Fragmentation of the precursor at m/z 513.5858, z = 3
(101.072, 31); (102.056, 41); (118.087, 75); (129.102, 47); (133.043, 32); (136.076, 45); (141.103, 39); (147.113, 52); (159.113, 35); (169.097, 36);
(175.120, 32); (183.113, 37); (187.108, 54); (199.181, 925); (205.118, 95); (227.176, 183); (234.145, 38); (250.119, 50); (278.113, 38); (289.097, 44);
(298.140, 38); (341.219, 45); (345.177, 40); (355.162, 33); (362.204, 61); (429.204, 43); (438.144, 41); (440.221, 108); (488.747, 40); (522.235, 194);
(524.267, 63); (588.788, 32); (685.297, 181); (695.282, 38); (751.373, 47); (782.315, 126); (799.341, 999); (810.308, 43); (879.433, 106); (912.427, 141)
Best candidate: KEGH(+57.02)LEQPAEGTSV
Estimated probability: 25%
Other possibilities: K(+57.02)EGHLEQPAEGTSV (confidence 25%); KE(+57.02)GHLEQPAEGTSV (confidence 10%); KEGHLE(+57.02)QPAEGTSV (confidence 5%)
Assignments, taking the likeliest candidate:
mz,ion
118.087,y1
205.118,y2
751.373,b6
879.433,b7
440.221,b7²⁺
488.747,b8²⁺
524.267,b9²⁺
588.788,b10²⁺
187.108,y2-H2O
345.177,y4-H2O
298.140,b3-NH3
101.072,imm(Q)
102.056,imm(E)

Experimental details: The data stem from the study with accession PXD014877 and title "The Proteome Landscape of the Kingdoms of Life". Sample conditions: organism: Gallus gallus; fraction: high-pH fraction 7. The proteins were cleaved with trypsin. The instrument in this experiment was Q Exactive; ions were fragmented by HCD.